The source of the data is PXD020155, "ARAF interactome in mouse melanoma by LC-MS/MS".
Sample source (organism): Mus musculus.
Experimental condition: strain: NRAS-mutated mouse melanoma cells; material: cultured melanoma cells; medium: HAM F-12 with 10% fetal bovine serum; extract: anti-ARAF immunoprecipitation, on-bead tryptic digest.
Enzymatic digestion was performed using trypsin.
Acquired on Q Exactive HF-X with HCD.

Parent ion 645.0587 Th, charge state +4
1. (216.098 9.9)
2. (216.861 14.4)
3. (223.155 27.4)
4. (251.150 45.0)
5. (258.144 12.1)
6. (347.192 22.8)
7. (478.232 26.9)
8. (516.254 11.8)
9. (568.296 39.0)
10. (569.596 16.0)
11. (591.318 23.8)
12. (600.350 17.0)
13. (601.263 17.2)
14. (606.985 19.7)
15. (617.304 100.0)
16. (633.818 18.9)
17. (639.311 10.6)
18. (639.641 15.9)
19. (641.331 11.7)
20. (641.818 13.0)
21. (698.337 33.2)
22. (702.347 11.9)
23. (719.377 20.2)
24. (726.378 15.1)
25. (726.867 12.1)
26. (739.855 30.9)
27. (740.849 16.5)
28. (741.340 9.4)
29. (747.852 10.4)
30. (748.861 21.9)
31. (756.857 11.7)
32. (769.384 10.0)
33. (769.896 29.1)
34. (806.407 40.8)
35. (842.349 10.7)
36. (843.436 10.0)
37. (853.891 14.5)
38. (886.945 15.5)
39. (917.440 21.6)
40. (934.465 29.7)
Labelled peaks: int. QS 216.098, a2 223.155, b2 251.150, y2-H2O 258.144, y3 347.192, y4 478.232, b10^2+ 568.296, y5 591.318, b11^2+ 633.818, b12^2+ 698.337, y6-NH3 702.347, y6 719.377, b13-H2O^2+ 739.855, b13^2+ 748.861, y7 806.407, y8-NH3 917.440, y8 934.465
Ranking:
1. HLAAENRLTEMETM[Oxidation]QSQLMAEK: strong
2. HLAAENRLTEM[Oxidation]ETMQSQLMAEK: very weak
PTMs: oxidation on M14
Formula: C105H177N31O38S3
Error: +0.9 ppm
Protein: Myosin-9 (Myh9, Q8VDD5)
Location: 861-882
Taxon: Mus musculus
Residues whose order the peaks leave open: H1-L2, A3-E10, A20-K22